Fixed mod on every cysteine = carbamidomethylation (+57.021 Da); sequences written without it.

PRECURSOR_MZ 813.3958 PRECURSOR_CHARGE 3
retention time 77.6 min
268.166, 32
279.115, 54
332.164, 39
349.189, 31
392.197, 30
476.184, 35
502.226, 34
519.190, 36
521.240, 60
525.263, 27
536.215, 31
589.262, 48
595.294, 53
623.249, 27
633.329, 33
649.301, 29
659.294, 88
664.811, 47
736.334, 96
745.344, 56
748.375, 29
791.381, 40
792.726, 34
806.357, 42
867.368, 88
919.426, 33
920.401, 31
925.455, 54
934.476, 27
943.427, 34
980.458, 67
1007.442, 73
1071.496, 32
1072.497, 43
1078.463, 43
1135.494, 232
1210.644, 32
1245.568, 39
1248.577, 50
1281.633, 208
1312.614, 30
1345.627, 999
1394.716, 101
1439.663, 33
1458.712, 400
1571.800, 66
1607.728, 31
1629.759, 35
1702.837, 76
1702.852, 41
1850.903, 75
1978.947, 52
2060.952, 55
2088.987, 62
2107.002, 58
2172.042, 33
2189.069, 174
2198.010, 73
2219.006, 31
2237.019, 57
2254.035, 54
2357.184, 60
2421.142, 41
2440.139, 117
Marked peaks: 659.29 = y5, 806.36 = y6 +F, 920.40 = y7 +N, 1007.44 = y8 +S, 1078.46 = y9 +A, 1135.49 = y10 +G, 1248.58 = y11 +I, 1345.63 = y12 +P, 1458.71 = y13 +L, 1571.80 = y14 +I, 1702.84 = y15 +M, 925.46 = y16^2 +F, 1978.95 = y17 +E, 2107.00 = y18 +Q, 2254.04 = y19 +M[Oxidation], 332.16 = b3 +LAM[Oxidation], 589.26 = b5 +QE, 736.33 = b6 +F, 867.37 = b7 +M, 980.46 = b8 +I, 595.29 = y5-CH4SO, 1071.50 = y10-CH4SO, 1281.63 = y12-CH4SO, 664.81 = y12-NH3^2, 1394.72 = y13-CH4SO, 2088.99 = y18-H2O, 2237.02 = y19-NH3, 268.17 = b3-CH4SO, 525.26 = b5-CH4SO, 279.12 = int. FM, 392.20 = int. FMI, 521.24 = int. EFMI, 536.22 = int. QEFM
Assignment: LAM[Oxidation]QEFMILPIGASNFHEAM[Oxidation]R
Conf.: confident, 99%
PTMs: oxidation on M3 and oxidation on M20 | Molecular formula: C107H168N28O31S3 | Calculated monoisotopic mass: 2437.1592 Da | Error: +2.6 ppm | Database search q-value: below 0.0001 | Measured neutral mass: 2437.166 Da | Order taken from the database: L1-A2, H17-R21

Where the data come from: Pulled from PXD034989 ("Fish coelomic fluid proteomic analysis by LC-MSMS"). Cleaved with trypsin. Acquisition instrument: timsTOF Pro.